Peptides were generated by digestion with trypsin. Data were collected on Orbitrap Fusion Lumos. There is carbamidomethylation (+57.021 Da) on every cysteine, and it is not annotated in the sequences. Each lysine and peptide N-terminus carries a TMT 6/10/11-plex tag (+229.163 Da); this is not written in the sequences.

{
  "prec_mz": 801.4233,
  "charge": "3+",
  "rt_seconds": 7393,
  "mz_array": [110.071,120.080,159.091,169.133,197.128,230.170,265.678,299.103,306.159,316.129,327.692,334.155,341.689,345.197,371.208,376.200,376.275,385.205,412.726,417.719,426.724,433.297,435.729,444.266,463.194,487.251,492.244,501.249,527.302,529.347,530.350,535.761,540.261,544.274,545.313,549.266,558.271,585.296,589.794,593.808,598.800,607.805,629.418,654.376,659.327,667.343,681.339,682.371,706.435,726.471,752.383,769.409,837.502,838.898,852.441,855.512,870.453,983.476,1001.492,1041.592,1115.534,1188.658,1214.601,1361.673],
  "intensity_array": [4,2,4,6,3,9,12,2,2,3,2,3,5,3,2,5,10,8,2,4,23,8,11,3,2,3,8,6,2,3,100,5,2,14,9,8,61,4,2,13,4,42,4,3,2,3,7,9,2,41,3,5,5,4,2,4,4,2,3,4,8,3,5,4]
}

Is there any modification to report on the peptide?
None to report.

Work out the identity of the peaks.
  530.35 y3
  558.27 b8²⁺
  607.81 b9²⁺
  726.47 y5
  426.72 b6-H2O²⁺
  265.68 y3²⁺
  435.73 b6²⁺
  376.28 y1
  545.31 b3
  682.37 b4
  230.17 whole tag
  549.27 b8-H2O²⁺
  492.24 b7-H2O²⁺
  385.21 b5²⁺
  1115.53 b8
  433.30 y2
  681.34 b10²⁺
  501.25 b7²⁺
  169.13 internal PV-CO
  837.50 y6-H2O
  341.69 b4²⁺
  769.41 b5
  1214.60 b9
  376.20 b5-H2O²⁺
  110.07 imm H
  855.51 y6
  1361.67 b10
  629.42 y4
  598.80 b9-H2O²⁺
  838.90 b12²⁺
  1041.59 y7
  870.45 b6
  159.09 imm W
  345.20 b1
  1188.66 y8
  316.13 internal WE
  1001.49 b7
  444.27 b2
  654.38 a4
  197.13 internal PV
  334.16 internal FW
  306.16 internal FW-CO
  120.08 imm F
  527.30 b3-H2O
  852.44 b6-H2O
  463.19 internal FWE
  983.48 b7-H2O

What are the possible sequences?
#1 DVTHSTMNVFWEPVPGK	99%

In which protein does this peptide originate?
Collagen type XII alpha 1 chain (COL12A1, A0ABI7XGY5), residues 1576 to 1592.